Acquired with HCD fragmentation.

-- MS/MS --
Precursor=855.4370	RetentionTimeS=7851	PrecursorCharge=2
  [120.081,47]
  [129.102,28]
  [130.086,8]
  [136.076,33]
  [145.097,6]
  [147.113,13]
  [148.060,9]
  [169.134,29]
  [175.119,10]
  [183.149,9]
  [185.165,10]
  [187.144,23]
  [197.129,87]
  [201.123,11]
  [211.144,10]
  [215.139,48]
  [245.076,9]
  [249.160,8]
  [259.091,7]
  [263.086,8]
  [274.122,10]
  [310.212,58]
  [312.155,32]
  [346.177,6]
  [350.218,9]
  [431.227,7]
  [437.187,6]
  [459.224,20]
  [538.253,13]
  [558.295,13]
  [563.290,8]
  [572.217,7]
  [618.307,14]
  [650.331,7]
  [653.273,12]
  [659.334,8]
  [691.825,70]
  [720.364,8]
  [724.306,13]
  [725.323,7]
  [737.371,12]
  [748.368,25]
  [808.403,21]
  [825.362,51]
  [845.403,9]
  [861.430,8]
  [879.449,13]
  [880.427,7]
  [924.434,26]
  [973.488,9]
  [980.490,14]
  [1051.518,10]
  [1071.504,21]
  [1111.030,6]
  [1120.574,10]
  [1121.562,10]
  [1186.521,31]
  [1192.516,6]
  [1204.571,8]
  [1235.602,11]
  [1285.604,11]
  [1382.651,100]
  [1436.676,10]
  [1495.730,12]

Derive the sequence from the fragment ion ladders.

The neutral mass is 1708.859 Da for the 2+ precursor at m/z 855.4370.

Starting from water plus a proton (19.018), the y series reads from the C-terminus:
y1 148.060: +129.042 = E
y2 263.086: +115.026 = D
y4 538.253: +275.167 = a gap consistent with F + K
y5 653.273: +115.020 = D
y6 724.306: +71.033 = A
y7 825.362: +101.056 = T
y8 924.434: +99.072 = V
y9 1071.504: +147.070 = F
y10 1186.521: +115.017 = D
y11 1285.604: +99.083 = V
y12 1382.651: +97.047 = P
y13 1495.730: +113.079 = L/I
Step from the last y ion to MH+: 214.14 = a gap consistent with L/I + T

Sequence with mass gaps: {214.14}LPVDFVTAD{275.167}DE. L is written for L/I.

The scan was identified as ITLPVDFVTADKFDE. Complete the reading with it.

214.14 Da is IT, whose residues add up to 214.132.
275.167 Da is KF, whose residues add up to 275.163.
The peptide's calculated mass is 1708.856 Da.

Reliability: 0.99
Peaks accounted for:
y_1 148.060
y_2 263.086
y_4 538.253
y_5 653.273
y_6 724.306
y_7 825.362
y_8 924.434
y_9 1071.504
y_10 1186.521
y_11 1285.604
y_12 1382.651
y_12^2 691.825
y_13 1495.730
y_13^2 748.368
b_2 215.139
y_2-H2O 245.076
b_2-H2O 197.129
b_3-H2O 310.212
a_2 187.144
internal LP-CO 183.149
internal VT 201.123
internal LP 211.144
internal PVD 312.155
internal PVDF 459.224
internal PVDFV 558.295
imm F 120.081